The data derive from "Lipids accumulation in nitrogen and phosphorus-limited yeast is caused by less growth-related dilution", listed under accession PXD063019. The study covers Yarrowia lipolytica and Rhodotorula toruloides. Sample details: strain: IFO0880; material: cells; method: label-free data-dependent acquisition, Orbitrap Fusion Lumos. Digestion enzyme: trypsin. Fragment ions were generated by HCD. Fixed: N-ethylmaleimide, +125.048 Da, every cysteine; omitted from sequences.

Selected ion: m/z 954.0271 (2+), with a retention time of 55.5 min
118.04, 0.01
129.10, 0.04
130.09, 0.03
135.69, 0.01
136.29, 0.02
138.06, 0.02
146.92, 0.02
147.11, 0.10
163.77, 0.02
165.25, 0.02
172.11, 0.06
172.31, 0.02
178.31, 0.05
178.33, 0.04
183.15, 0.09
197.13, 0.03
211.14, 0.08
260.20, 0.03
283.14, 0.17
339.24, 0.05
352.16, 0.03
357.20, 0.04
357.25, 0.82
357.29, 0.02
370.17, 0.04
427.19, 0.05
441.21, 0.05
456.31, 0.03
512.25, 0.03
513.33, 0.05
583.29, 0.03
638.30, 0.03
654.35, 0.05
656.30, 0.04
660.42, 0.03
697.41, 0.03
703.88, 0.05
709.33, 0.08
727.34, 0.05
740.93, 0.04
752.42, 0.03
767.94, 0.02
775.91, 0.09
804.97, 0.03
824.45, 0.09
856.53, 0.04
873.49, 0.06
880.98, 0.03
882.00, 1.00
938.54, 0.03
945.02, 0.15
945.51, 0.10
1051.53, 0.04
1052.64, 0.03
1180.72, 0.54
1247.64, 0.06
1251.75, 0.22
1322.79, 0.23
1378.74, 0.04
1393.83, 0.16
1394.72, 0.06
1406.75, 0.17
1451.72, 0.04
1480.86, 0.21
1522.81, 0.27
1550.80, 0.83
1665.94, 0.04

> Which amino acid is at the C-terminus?
Lysine, symbol K.

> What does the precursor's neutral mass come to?
Taking the proton mass 1.00728 off the m/z and then multiplying by 2 gives 1906.040 Da.

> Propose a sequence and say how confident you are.
GSPGQSAAAPARPVFGVPLK
Match confidence: 99%

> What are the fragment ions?
y1-H2O = 129.10; y1-NH3 = 130.09; y1 = 147.11; int(PL-CO) = 183.15; int(PV) = 197.13; int(PL) = 211.14; y2 = 260.20; int(PGQ) = 283.14; y3-H2O = 339.24; y3 = 357.25; int(SPGQ) = 370.17; b5 = 427.19; int(PGQSA) = 441.21; y4 = 456.31; int(PGQSAA) = 512.25; y5 = 513.33; b8-H2O = 638.30; b8 = 656.30; y14++ = 697.41; b9-H2O = 709.33; b9 = 727.34; y15++ = 740.93; b17++ = 775.91; y16++ = 804.97; y8 = 856.53; y18-NH3++ = 873.49; b19++ = 880.98; y18++ = 882.00; p-H2O++ = 945.02; p-NH3++ = 945.51; b12 = 1051.53; y11 = 1180.72; b14 = 1247.64; y12 = 1251.75; y13 = 1322.79; y14 = 1393.83; b15 = 1394.72; b16 = 1451.72; y15 = 1480.86; a17 = 1522.81; b17 = 1550.80; y17 = 1665.94